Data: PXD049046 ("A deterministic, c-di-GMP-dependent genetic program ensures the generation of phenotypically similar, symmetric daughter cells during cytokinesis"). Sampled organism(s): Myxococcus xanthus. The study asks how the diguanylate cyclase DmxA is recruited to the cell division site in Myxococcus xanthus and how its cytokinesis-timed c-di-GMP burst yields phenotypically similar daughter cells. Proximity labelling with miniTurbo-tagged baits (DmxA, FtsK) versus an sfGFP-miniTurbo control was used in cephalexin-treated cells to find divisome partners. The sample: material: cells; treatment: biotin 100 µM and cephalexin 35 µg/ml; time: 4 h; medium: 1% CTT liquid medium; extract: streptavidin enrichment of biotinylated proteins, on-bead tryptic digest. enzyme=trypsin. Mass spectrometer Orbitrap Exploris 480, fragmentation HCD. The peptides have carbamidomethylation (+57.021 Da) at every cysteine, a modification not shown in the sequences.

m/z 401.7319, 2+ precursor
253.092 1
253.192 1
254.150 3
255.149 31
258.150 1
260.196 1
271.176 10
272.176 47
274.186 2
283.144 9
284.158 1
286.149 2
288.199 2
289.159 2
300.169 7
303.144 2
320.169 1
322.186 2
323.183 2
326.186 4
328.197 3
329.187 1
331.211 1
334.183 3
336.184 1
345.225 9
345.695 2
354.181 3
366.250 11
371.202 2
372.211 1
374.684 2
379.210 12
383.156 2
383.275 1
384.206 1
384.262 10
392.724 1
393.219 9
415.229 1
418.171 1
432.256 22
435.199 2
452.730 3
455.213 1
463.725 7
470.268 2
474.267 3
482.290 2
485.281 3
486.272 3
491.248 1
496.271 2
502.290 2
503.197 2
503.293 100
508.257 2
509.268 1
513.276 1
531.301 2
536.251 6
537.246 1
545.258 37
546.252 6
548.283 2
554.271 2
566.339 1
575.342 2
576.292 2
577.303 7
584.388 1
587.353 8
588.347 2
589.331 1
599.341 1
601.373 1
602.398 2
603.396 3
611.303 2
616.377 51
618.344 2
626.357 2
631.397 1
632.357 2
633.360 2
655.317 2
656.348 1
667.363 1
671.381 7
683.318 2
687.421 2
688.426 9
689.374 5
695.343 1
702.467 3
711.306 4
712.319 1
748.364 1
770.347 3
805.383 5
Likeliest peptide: WLASLGR
Reliability: near certain, 98%
Modifications: none
Formula: C37H59N11O9
Monoisotopic mass: 801.4497 Da
Matched intensity: 45%
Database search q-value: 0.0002
Source protein: Protein translocase subunit SecY (secY, A0A7Y4MSN3)
Location: 136-142
Species: Myxococcus xanthus
Stretches of unproven order: L5-R7
What each peak is: y3 at 345.225, y4 at 432.256, y5 at 503.293, y6 at 616.377, b2 at 300.169, y3-NH3 at 328.197, y4-NH3 at 415.229, y5-H2O at 485.281, y5-NH3 at 486.272, a2 at 272.176, parent-H2O 2+ at 392.724, parent-NH3 2+ at 393.219
Likely co-fragmented peptide: IYRDFEFGR/3 at m/z 401.54, with y3 at 379.210, b4 at 548.283, y5 at 655.317, y6 at 770.347